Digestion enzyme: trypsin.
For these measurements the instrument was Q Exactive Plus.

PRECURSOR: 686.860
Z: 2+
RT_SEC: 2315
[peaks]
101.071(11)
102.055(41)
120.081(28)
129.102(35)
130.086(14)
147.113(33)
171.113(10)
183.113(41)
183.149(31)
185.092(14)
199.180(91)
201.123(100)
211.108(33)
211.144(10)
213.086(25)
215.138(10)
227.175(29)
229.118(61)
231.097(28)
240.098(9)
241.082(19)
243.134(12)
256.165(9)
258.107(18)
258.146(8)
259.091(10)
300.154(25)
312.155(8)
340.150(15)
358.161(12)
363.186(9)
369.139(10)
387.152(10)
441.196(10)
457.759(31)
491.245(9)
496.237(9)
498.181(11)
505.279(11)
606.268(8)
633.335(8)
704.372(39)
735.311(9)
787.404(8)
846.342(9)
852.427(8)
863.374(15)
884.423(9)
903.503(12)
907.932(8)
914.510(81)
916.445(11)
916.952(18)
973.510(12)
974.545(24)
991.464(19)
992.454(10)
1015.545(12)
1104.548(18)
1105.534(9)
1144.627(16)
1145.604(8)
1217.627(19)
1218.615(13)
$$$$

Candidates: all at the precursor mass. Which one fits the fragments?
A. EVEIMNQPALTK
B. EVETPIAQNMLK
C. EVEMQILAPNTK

B; EVETPIAQNMLK. Counting the matched b and y ions gives 4 for A, 9 for B and 4 for C.

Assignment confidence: high
Interpreted peaks:
147.113	y1
505.279	y4
633.335	y5
704.372	y6
914.510	y8
457.759	y8(2+)
1015.545	y9
229.118	b2
358.161	b3
129.102	y1-H2O
130.086	y1-NH3
211.108	b2-H2O
340.150	b3-H2O
441.196	b4-H2O
102.055	a1
201.123	a2
101.071	imm. Q
Probable co-eluting peptide: LLEEEQVLLKQEDQSEK [z=3] - b2 227.175, y3 363.186, y4 491.245, y5 606.268, y6 735.311, y7 863.374, y8 991.464, y9 1104.548, y10 1217.627